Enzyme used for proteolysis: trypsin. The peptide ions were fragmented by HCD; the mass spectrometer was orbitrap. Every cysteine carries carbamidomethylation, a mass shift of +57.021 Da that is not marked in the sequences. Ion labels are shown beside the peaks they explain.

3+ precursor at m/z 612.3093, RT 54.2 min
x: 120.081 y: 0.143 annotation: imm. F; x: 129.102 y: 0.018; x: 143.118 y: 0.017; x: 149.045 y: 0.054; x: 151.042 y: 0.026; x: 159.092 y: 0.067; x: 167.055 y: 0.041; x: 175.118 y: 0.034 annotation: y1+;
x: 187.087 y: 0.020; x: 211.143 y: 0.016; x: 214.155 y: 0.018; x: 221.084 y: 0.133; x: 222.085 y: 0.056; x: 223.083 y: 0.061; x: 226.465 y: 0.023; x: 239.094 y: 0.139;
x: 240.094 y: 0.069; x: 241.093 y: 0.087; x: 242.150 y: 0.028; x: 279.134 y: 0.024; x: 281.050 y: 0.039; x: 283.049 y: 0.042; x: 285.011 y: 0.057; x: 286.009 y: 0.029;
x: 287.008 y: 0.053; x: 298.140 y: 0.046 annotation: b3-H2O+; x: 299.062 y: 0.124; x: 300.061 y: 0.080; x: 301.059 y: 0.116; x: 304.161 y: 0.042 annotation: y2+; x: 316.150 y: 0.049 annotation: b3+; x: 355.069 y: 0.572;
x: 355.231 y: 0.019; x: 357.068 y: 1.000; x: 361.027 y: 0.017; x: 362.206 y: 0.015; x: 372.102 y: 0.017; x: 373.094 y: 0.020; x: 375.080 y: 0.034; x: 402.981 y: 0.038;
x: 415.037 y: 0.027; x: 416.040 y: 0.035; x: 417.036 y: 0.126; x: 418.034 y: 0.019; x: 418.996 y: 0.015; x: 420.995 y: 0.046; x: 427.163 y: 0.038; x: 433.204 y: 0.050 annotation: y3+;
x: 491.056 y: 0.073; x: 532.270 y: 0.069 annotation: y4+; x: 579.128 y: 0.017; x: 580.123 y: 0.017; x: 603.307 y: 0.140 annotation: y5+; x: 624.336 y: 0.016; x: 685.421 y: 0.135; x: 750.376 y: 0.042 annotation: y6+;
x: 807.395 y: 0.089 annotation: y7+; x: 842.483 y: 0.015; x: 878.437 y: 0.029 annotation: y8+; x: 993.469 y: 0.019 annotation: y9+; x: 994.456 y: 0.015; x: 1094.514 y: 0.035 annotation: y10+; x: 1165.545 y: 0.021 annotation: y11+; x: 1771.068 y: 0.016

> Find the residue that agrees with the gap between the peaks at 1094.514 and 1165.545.
With a residue mass of 71.037, alanine (A) matches the gap of 71.031.

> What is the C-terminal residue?
Arginine [R].

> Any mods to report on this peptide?
No modification to report.

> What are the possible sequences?
#1 DSLLQLATDAGFAVEER: 99%

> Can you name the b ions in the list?
b3.